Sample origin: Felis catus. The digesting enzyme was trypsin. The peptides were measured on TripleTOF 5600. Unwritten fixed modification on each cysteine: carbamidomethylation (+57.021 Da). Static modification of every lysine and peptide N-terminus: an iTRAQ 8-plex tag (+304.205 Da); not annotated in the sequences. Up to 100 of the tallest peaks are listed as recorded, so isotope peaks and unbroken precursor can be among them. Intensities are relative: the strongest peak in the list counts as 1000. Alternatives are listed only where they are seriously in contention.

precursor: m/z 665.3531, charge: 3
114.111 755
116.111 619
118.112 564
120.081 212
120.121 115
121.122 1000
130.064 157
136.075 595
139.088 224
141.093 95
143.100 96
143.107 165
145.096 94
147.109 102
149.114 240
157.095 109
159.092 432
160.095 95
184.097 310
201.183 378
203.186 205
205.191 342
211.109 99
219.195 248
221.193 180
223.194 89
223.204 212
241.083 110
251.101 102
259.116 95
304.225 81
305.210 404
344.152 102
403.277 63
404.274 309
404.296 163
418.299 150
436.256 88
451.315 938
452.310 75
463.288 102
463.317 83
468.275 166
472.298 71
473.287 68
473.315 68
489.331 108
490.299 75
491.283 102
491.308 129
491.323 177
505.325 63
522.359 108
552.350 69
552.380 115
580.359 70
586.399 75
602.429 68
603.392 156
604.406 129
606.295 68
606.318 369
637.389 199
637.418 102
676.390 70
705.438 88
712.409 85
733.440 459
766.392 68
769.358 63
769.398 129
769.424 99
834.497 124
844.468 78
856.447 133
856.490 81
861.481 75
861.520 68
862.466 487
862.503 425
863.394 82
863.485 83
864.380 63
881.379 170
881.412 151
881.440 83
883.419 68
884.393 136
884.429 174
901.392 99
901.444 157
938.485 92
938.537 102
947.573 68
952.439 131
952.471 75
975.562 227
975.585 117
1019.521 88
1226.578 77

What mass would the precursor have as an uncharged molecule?
1993.037 Da. Working: subtract the proton mass 1.00728 from the m/z, then multiply by 3.

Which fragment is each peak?
451.315 y1+, 712.409 y3+, 769.424 y4+, 856.447 y5+, 1019.521 y6+, 404.274 b1+, 491.308 b2+, 604.406 b3+, 733.440 b4+, 862.466 b5+, 975.562 b6+, 844.468 b5-H2O+, 463.317 a2+, 705.438 a4+, 947.573 a6+, 136.075 immonium Y, 305.210 tag ion, 114.111 tag reporter, 116.111 tag reporter, 118.112 tag reporter, 120.121 tag reporter, 121.122 tag reporter

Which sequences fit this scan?
VSLEEIYSGCTK - confident